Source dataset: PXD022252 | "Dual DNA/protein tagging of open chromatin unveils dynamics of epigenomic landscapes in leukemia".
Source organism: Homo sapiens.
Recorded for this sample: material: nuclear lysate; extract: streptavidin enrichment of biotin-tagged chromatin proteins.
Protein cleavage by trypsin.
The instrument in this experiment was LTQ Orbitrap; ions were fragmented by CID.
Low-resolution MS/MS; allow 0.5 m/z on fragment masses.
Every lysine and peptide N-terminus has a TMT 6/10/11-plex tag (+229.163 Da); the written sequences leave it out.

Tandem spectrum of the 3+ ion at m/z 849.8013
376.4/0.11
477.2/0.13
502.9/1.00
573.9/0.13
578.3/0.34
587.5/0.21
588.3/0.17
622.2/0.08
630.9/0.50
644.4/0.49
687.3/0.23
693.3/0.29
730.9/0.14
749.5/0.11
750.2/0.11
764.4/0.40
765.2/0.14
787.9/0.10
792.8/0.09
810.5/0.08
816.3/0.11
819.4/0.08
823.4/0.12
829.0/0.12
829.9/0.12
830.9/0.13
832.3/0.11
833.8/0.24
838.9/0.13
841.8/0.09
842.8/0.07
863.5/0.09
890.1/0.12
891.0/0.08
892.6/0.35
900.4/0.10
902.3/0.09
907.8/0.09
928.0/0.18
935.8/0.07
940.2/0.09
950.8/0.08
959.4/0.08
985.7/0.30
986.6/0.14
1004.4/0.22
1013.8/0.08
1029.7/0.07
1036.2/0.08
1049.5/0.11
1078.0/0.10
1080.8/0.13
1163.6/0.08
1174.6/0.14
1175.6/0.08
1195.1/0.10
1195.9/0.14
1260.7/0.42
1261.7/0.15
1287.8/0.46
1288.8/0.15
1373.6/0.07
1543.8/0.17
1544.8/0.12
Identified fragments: [(376.4, "y1"), (477.2, "y2"), (578.3, "y3"), (693.3, "y4"), (764.4, "y5"), (863.5, "y6"), (1049.5, "y8"), (1163.6, "y9"), (1260.7, "y10"), (630.9, "y10++"), (1373.6, "y11"), (687.3, "y11++"), (1543.8, "y13"), (1004.4, "b6"), (502.9, "b6++"), (1174.6, "b8"), (588.3, "b8++"), (1287.8, "b9"), (644.4, "b9++"), (750.2, "b11++"), (892.6, "b14++"), (928.0, "b15++"), (985.7, "b16++"), (1036.2, "b17++"), (1078.0, "b18-NH3++ or b18-H2O++"), (1175.6, "b8 isotope"), (1261.7, "y10 isotope"), (1288.8, "b9 isotope"), (1544.8, "y13 isotope")]
Peptide candidates:
1. RVWFADGILPNGEVADTTK (confidence 99%)
Modifications: only the fixed ones | Chemical formula: C110[13C]8H185N27[15N]2O33 | Calculated mass: 2546.3899 Da | Bonds covered: 11 of 18 | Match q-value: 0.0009 | Protein match: Zinc finger FYVE domain-containing protein 16 (ZFYVE16, Q7Z3T8) | Residues: 869-887 | Taxon: Homo sapiens | Neutral mass: 2546.382 Da